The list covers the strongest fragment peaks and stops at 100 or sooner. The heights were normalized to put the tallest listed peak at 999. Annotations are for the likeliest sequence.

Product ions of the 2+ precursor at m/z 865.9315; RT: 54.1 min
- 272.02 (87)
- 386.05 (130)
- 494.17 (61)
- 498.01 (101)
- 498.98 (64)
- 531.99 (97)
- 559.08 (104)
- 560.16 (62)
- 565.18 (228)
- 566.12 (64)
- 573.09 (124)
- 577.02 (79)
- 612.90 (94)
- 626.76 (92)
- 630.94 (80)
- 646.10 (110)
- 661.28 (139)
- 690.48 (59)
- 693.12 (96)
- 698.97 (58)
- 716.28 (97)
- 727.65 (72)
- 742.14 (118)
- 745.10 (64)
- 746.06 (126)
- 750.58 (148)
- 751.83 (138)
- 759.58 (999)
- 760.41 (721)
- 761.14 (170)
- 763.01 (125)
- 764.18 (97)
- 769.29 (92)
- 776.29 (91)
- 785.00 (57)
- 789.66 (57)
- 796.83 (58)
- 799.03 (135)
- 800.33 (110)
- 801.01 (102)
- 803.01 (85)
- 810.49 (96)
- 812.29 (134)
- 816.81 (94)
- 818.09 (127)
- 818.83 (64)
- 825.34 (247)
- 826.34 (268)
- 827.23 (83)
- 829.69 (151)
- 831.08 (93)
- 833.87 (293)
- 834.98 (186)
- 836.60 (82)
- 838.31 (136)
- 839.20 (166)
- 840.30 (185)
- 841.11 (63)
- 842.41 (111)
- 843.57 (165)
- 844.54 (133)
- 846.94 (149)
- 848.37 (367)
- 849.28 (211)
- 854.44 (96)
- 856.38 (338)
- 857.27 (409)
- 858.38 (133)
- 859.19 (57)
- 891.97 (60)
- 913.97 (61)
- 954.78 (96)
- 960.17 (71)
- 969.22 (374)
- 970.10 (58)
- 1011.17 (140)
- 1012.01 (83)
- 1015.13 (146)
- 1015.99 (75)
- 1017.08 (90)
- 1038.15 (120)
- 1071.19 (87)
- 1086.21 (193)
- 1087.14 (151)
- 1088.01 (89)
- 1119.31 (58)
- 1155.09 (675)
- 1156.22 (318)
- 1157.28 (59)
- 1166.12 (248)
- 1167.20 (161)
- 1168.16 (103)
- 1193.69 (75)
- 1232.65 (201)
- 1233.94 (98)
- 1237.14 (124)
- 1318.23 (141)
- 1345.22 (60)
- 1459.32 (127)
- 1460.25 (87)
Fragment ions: 272.02 = y2 | 386.05 = y3 | 494.17 = b5 | 565.18 = b6 | 566.12 = b6 M+1 | 661.28 = y5 | 693.12 = b8 | 759.58 = y14^2+ | 776.29 = y6 | 840.30 = b9 | 841.11 = b9 M+1 | 857.27 = prec-H2O^2+ | 1038.15 = y8
Peptide call: VLPALAGAM[Oxidation]DDFQNPR [very strong]
Calculated mass: 1729.8458 Da
Error: +1.6 ppm
Share of listed intensity explained: 18%
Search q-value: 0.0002
Neutral mass: 1729.848 Da

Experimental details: Peptides were produced with trypsin as the protease. Fragmentation method: CID. Fragment masses are of low resolution, good to about 0.5 m/z.